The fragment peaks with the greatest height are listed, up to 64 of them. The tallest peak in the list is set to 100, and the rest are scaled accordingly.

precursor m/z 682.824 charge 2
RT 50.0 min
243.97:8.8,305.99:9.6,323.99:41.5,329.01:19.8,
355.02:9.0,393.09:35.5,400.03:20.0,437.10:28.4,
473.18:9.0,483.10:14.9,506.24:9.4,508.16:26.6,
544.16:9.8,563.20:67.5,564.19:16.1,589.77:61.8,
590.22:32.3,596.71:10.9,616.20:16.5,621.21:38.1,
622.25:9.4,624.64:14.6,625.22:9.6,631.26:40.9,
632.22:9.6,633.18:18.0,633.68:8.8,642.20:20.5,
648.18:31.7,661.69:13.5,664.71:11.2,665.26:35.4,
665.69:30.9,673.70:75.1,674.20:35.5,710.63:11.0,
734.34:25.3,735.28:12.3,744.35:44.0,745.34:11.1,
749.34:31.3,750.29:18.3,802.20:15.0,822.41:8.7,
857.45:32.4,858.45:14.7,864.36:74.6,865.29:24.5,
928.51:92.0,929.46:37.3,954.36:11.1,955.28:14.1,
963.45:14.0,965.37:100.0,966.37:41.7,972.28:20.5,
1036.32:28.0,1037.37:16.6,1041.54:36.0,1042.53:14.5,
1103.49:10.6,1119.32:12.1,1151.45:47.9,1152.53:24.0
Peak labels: y3 +FAR = 393.09 | y4 +L = 506.24 | y5 +G = 563.20 | y7 +AD = 749.34 | y8 +D = 864.36 | y9 +T = 965.37 | y10 +A = 1036.32 | y11 +D = 1151.45 | y12++ +N = 633.18 | b3 +VND = 329.01 | b4 +A = 400.03 | b6 +TD = 616.20 | b8 +AD = 802.20 | b10 +GL = 972.28 | b11 +F = 1119.32 | b5-H2O = 483.10 | b10-H2O = 954.36 | b10-NH3 = 955.28 | a5 = 473.18 | p-H2O++ = 673.70 | y5 iso1 = 564.19 | y7 iso1 = 750.29 | y8 iso1 = 865.29 | y9 iso1 = 966.37 | y10 iso1 = 1037.37 | y11 iso1 = 1152.53
Possible sequences:
  VNDATDADGLFAR: 0.99
Bond coverage: 10 of 12
Measured neutral mass: 1363.633 Da
Residues the ladder does not order: A7-D8, A12-R13

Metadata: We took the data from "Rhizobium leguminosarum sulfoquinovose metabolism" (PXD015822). The sample was prepared from Rhizobium cf. leguminosarum. Experimental condition: material: whole cell lysate; treatment: sulfoquinovose. Enzymatic digestion was performed using trypsin. The measurements used LTQ Orbitrap Elite as the mass spectrometer and CID for fragmentation. Fragments were measured at unit resolution, so match them within 0.5 m/z.